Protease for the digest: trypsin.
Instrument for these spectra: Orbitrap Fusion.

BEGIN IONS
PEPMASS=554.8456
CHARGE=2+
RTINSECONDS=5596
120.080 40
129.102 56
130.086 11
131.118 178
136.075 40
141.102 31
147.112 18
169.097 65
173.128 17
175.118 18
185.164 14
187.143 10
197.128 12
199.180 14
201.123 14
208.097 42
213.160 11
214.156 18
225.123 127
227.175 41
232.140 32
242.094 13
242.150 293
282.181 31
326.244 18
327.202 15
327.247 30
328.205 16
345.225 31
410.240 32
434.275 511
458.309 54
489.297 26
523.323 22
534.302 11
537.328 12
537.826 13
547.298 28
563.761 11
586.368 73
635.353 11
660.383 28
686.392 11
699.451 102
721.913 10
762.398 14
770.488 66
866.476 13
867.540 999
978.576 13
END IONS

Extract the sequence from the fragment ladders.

The precursor, m/z 554.8456 with charge state 2+, has neutral mass 1107.677 Da.

For the y series, read from the C-terminus and start from water plus a proton (19.018):
y1 175.118: +156.100 = R
y2 232.140: +57.022 = G
y3 345.225: +113.085 = L/I
y4 458.309: +113.084 = L/I
y5 586.368: +128.059 = Q
y6 699.451: +113.083 = L/I
y7 770.488: +71.037 = A
y8 867.540: +97.052 = P
Subtracting the last y ion from MH+: 241.14 = a gap that could be L/I + Q

The b series is read from the N-terminus and starts from a proton (1.007):
b2 242.150: +241.143 = a gap that could be L/I + Q
b4 410.240: +168.090 = a gap that could be A + P
b5 523.323: +113.083 = L/I

That gives <241.143>PALQLLGR; these steps do not settle the rest. I and L are not distinguished.

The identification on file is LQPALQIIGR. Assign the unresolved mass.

241.143 = LQ (calculated 241.143)
The whole peptide comes to 1107.676 Da, against 1107.677 measured.

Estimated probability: 0.99
Peak identities: y1 = 175.118; y2 = 232.140; y3 = 345.225; y4 = 458.309; y5 = 586.368; y6 = 699.451; y7 = 770.488; y8 = 867.540; y8(2+) = 434.275; b2 = 242.150; b4 = 410.240; b5 = 523.323; y9-NH3 = 978.576; b2-NH3 = 225.123; a2 = 214.156; int. PA-CO = 141.102; int. PA = 169.097; int. II-CO = 199.180; int. II = 227.175; int. PAL = 282.181